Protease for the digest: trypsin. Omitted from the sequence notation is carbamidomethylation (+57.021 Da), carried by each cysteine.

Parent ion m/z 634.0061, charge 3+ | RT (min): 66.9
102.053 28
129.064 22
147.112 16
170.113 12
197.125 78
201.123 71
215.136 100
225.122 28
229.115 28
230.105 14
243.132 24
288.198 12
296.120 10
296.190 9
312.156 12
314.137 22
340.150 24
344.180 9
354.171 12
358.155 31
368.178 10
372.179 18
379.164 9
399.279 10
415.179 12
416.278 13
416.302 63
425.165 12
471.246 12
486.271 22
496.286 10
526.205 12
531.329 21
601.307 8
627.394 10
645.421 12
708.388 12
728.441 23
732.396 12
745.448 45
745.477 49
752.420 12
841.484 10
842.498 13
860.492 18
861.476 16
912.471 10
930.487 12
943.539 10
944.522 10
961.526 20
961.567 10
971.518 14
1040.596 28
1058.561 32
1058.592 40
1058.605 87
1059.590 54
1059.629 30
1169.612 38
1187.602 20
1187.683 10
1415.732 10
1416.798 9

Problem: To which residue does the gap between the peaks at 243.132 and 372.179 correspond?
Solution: Between the peaks lies a gap of 129.047, matching glutamate (E), for which the residue mass is 129.043.

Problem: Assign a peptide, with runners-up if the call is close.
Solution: EIEIDIEPTDTIDRIK
Conf.: confident, 99%
Close rivals: none

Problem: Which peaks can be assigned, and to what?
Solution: 102.053 [a1], 147.112 [y1], 215.136 [a2], 225.122 [b2-H2O], 243.132 [b2], 314.137 [int(PTD)], 344.180 [a3], 354.171 [b3-H2O], 372.179 [b3], 399.279 [y3-NH3], 416.302 [y3], 471.246 [int(IEID)], 486.271 [int(TIDR)], 531.329 [y4], 627.394 [y5-NH3], 728.441 [y6-NH3], 745.448 [y6], 860.492 [y7], 943.539 [y8-H2O], 944.522 [y8-NH3], 961.526 [y8], 1058.592 [y9], 1169.612 [y10-H2O], 1415.732 [y12]

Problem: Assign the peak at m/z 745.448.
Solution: What appears at m/z 745.448 is y6, namely the last 6 residues (TIDRIK), charge 1+.

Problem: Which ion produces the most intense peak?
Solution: The signal at m/z 215.136 is annotated a2: the first 2 residues (EI), charge 1+, minus CO.

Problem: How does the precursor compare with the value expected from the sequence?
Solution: theoretical_mz=634.0018; error=+6.7 ppm.

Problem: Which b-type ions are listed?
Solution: b2 and b3.